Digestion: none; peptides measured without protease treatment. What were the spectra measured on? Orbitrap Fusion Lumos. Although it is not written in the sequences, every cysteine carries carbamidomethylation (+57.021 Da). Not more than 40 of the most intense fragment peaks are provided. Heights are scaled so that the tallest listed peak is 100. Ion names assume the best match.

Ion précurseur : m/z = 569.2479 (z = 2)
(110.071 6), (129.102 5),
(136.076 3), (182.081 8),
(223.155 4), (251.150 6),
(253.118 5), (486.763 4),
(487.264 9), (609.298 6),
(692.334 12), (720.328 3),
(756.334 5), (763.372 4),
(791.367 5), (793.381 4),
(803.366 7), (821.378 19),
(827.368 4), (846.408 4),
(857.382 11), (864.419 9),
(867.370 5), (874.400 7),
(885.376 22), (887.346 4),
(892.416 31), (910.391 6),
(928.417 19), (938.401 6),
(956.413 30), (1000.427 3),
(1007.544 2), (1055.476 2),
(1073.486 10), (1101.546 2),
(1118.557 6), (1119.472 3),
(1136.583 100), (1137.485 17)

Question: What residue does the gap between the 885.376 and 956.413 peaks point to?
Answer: The observed gap, 71.037, agrees with the residue mass of alanine (A), 71.037.

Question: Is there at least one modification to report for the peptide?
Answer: Yes, it carries oxidation on M6.

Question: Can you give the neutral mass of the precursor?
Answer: Using (m/z − 1.00728) × 2, the mass is 1136.481 Da.

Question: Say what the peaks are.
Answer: y1 = 182.081 | y2 = 253.118 | y7 = 887.346 | y8 = 1000.427 | b2 = 251.150 | b5 = 609.298 | b6 = 756.334 | b7 = 885.376 | b8 = 956.413 | b6-64 = 692.334 | b7-64 = 821.378 | b7-18 = 867.370 | b8-64 = 892.416 | b8-18 = 938.401 | a2 = 223.155 | a7 = 857.382 | a8 = 928.417 | prec = 1137.485 | imm H = 110.071 | imm Y = 136.076

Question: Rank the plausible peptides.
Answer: HLKDDM(+15.99)EAY
Certainty: very strong